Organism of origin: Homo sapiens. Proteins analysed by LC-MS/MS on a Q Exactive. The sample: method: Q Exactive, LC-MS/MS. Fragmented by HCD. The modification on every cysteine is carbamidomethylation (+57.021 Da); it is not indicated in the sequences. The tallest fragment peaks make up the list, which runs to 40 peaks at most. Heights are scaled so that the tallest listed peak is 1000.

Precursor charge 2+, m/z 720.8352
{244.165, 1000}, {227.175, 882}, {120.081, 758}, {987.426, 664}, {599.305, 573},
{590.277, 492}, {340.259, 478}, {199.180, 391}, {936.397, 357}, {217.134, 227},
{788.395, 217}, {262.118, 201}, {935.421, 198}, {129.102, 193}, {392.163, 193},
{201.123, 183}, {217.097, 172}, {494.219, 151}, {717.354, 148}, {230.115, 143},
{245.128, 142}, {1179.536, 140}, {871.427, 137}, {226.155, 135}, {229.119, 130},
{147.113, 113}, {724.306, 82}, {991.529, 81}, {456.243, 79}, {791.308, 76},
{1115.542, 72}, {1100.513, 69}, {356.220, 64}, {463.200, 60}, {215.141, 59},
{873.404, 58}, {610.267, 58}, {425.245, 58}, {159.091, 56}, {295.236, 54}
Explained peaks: 147.113 (y1+ +K), 244.165 (y2+ +P), 456.243 (y4+ +PD), 717.354 (y6+ +FN), 788.395 (y7+ +A), 935.421 (y8+ +M(ox)), 1179.536 (y10+ +PF), 590.277 (y10++), 262.118 (b2+ +FN), 724.306 (b6+), 129.102 (y1-H2O+), 226.155 (y2-H2O+), 871.427 (y8-CH4SO+), 1115.542 (y10-CH4SO+), 392.163 (int PFM(ox)), 463.200 (int PFM(ox)A), 610.267 (int PFM(ox)AF), 120.081 (F immonium)
Suggested sequence: FNPFM(ox)AFNPDPK (high)
Mods: oxidation on M5; Chemical formula: C68H93N15O18S; Calculated mass: 1439.6544 Da; Bonds covered: 7 of 11; From protein: Carnitine O-palmitoyltransferase 2, mitochondrial (CPT2, P23786); Taxon: Homo sapiens; Observed mass: 1439.656 Da